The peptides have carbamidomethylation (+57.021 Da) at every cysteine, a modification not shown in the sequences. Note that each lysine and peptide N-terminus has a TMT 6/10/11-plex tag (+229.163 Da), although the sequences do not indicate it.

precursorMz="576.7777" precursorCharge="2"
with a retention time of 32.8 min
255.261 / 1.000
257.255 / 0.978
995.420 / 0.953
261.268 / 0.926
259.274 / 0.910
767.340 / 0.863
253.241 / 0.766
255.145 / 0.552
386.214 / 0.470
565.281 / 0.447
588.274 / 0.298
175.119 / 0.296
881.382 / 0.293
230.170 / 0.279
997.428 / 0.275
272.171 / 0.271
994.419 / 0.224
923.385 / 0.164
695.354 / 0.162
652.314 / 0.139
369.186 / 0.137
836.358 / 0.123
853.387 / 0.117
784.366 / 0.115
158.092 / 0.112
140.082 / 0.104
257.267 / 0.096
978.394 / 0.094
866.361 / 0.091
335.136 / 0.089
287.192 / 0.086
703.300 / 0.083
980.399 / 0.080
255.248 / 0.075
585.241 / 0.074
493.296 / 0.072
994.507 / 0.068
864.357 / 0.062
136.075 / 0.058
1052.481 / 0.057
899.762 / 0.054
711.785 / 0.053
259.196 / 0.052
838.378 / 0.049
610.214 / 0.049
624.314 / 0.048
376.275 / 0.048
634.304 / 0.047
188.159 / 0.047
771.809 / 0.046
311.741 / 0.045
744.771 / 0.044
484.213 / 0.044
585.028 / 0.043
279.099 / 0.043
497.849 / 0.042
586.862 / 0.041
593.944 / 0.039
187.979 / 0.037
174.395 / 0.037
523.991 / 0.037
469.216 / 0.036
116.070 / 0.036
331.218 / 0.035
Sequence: GYDSDNPR [0.99]
Modified residues: only the fixed ones | Formula: C45[13C]4H74N13[15N]O18 | Calculated monoisotopic mass: 1151.5410 Da | Backbone bonds with an ion: 7 of 7 | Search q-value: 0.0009 | Source protein: methylmalonyl-CoA mutase (MGAL_10B076692, A0A8B6HIH7) | Residues: 140-147 | Organism: Mytilus galloprovincialis | Neutral mass: 1151.541 Da
Ion assignments:
255.261 / 1.000 none
257.255 / 0.978 none
995.420 / 0.953 none
261.268 / 0.926 none
259.274 / 0.910 none
767.340 / 0.863 b5
253.241 / 0.766 none
255.145 / 0.552 y2-17
386.214 / 0.470 y3
565.281 / 0.447 b3
588.274 / 0.298 y5
175.119 / 0.296 y1
881.382 / 0.293 b6
230.170 / 0.279 whole tag
997.428 / 0.275 none
272.171 / 0.271 y2
994.419 / 0.224 none
923.385 / 0.164 none
695.354 / 0.162 none
652.314 / 0.139 b4
369.186 / 0.137 y3-17
836.358 / 0.123 none
853.387 / 0.117 a6
784.366 / 0.115 none
158.092 / 0.112 y1-17
140.082 / 0.104 none
257.267 / 0.096 none
978.394 / 0.094 none
866.361 / 0.091 y7
335.136 / 0.089 none
287.192 / 0.086 b1
703.300 / 0.083 y6
980.399 / 0.080 none
255.248 / 0.075 none
585.241 / 0.074 none
493.296 / 0.072 none
994.507 / 0.068 none
864.357 / 0.062 b6-17
136.075 / 0.058 Y immonium
1052.481 / 0.057 none
899.762 / 0.054 none
711.785 / 0.053 none
259.196 / 0.052 a1
838.378 / 0.049 none
610.214 / 0.049 none
624.314 / 0.048 a4
376.275 / 0.048 none
634.304 / 0.047 b4-18
188.159 / 0.047 none
771.809 / 0.046 none
311.741 / 0.045 none
744.771 / 0.044 none
484.213 / 0.044 y4-17
585.028 / 0.043 none
279.099 / 0.043 none
497.849 / 0.042 none
586.862 / 0.041 none
593.944 / 0.039 none
187.979 / 0.037 none
174.395 / 0.037 none
523.991 / 0.037 none
469.216 / 0.036 none
116.070 / 0.036 none
331.218 / 0.035 none

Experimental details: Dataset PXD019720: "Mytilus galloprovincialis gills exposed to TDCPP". Organism of origin: Mytilus galloprovincialis. Sample details: run type: fraction series; material: gills; mixed conditions: control, solvent control (acetone) and TDCPP 10 µg/L at 7 and 28 days; extract: high pH reversed-phase peptide fraction; fraction: fraction 1. Protein digestion was performed with trypsin. Acquired on LTQ Orbitrap Elite.